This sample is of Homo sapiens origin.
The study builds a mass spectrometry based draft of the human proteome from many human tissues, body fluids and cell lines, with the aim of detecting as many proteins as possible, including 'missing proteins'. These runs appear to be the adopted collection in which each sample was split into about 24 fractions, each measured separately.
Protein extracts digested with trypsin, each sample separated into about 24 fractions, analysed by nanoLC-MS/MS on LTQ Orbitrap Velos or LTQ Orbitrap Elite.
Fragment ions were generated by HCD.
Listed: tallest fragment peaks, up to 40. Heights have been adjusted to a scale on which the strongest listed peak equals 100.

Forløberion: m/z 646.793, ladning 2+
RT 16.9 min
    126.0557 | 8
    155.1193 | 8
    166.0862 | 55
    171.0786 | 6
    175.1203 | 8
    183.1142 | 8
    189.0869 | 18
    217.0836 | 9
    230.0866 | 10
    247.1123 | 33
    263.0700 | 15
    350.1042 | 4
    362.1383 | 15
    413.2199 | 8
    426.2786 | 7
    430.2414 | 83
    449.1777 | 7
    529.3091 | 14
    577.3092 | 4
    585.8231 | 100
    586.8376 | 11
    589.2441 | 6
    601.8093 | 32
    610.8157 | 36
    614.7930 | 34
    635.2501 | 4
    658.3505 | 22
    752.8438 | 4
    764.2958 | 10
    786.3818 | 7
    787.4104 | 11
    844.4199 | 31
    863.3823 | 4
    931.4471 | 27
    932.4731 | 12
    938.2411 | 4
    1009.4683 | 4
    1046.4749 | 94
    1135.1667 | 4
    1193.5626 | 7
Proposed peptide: VM[Oxidation]DSGEEVPGTR
Conf.: 0.99
Elemental formula: C51H85N15O22S | Theoretical neutral mass: 1291.5714 Da | Explained intensity: 51% | Cleavages seen: 7 of 11 | Protein: Thyroglobulin (TG, P01266) | Location: 1191-1202 | Protein's organism: Homo sapiens | Measured neutral mass: 1291.571 Da | Order taken from the database: V1-M2, G5-E6, P9-T11
Fragment annotation:
    126.0557 | 8 none
    155.1193 | 8 none
    166.0862 | 55 none
    171.0786 | 6 none
    175.1203 | 8 y1
    183.1142 | 8 b2-CH4SO
    189.0869 | 18 none
    217.0836 | 9 none
    230.0866 | 10 none
    247.1123 | 33 b2
    263.0700 | 15 int. M[Oxidation]D
    350.1042 | 4 int. M[Oxidation]DS
    362.1383 | 15 b3
    413.2199 | 8 y4-NH3
    426.2786 | 7 none
    430.2414 | 83 y4
    449.1777 | 7 b4
    529.3091 | 14 y5
    577.3092 | 4 none
    585.8231 | 100 none
    586.8376 | 11 none
    589.2441 | 6 none
    601.8093 | 32 none
    610.8157 | 36 none
    614.7930 | 34 precursor-CH4SO(2+)
    635.2501 | 4 none
    658.3505 | 22 y6
    752.8438 | 4 none
    764.2958 | 10 none
    786.3818 | 7 none
    787.4104 | 11 none
    844.4199 | 31 y8
    863.3823 | 4 none
    931.4471 | 27 y9
    932.4731 | 12 none
    938.2411 | 4 none
    1009.4683 | 4 none
    1046.4749 | 94 y10
    1135.1667 | 4 none
    1193.5626 | 7 none